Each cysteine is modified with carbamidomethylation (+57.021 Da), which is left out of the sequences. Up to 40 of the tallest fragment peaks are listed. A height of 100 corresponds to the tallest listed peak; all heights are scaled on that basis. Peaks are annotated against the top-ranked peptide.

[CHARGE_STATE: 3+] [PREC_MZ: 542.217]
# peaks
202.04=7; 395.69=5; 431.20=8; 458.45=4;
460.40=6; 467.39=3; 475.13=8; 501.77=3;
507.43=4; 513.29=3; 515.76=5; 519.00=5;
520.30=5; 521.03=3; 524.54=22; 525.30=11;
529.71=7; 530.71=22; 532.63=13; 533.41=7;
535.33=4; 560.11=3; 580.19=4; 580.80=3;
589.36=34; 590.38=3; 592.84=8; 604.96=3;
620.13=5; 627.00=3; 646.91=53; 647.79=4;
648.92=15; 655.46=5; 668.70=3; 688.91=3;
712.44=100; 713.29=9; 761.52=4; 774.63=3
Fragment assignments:
y6^2	395.69
y7^2 +E	460.40
y8^2 +E	524.54
y9^2 +E	589.36
y10^2 +D	646.91
y11^2 +M	712.44
b2 +SN	202.04
b4-17	431.20
Proposed peptide: SNMDEEEEAHFMR, 99%
Mods: none
Formula: C65H97N19O26S2
Calculated mass: 1623.6294 Da
Share of listed intensity explained: 56%
Measured neutral mass: 1623.629 Da
Stretches of unproven order: S1-N2, E8-R13

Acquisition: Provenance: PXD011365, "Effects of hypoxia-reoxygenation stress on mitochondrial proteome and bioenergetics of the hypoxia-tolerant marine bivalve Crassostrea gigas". The biological source of the sample is Magallana gigas. Experimental condition: material: gill mitochondria; extract: phosphoprotein-enriched mitochondrial proteins. The digest was prepared with trypsin. Low-resolution MS/MS; allow 0.5 m/z on fragment masses.